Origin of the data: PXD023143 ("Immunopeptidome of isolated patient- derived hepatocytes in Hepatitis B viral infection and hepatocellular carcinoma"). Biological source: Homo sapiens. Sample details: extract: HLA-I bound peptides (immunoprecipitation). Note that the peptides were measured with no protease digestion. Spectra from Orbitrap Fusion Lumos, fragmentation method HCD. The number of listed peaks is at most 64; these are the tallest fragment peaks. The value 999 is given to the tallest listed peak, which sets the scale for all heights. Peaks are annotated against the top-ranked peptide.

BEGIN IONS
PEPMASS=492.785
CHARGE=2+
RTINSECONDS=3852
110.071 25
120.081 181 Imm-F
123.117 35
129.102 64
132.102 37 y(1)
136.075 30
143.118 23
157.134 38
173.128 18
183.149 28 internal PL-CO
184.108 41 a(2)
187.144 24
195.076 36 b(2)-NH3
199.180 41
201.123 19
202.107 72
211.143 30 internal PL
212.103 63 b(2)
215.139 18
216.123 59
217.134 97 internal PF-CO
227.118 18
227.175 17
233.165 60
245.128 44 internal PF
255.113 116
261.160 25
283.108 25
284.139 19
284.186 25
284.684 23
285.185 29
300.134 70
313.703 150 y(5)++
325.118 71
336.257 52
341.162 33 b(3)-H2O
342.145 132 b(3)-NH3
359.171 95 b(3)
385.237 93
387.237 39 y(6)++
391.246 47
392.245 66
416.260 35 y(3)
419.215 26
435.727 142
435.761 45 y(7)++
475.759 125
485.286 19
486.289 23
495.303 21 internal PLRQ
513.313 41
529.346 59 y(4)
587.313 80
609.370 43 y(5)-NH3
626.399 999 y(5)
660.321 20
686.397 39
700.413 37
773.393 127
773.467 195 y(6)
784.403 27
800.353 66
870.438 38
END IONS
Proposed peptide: NPFPLRQI (very high, 99%)
Mods: none
Formula: C46H73N13O11
Theoretical neutral mass: 983.5553 Da
Matched intensity: 54%
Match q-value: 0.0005
Neutral mass: 983.555 Da